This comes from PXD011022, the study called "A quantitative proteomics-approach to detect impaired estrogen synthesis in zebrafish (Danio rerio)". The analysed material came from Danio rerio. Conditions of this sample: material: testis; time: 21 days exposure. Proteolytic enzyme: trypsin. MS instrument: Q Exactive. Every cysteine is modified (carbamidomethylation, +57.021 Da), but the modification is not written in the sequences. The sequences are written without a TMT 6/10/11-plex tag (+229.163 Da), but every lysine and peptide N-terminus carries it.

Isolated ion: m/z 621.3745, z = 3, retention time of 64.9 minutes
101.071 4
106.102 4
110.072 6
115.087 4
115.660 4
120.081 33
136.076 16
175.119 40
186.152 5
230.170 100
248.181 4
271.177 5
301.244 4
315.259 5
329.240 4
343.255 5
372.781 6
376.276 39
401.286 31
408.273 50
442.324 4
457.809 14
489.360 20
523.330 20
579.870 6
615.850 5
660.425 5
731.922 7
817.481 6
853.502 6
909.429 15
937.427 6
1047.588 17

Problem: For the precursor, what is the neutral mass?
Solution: Take the m/z, subtract 1.00728, multiply what remains by 3, and you get 1861.102 Da.

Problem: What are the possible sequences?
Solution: {"LKDVMLTSDIIR": "99%"}

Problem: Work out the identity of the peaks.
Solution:
175.119	y1+
401.286	y3+
817.481	y7+
1047.588	y9+
343.255	b1+
408.273	b3++
457.809	b4++
523.330	b5++
579.870	b6++
271.177	y2-NH3+
315.259	a1+
230.170	tag ion

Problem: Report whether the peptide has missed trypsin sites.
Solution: The number of missed sites is 1: after K2.

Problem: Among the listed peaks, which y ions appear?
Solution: y1, y3, y7 and y9.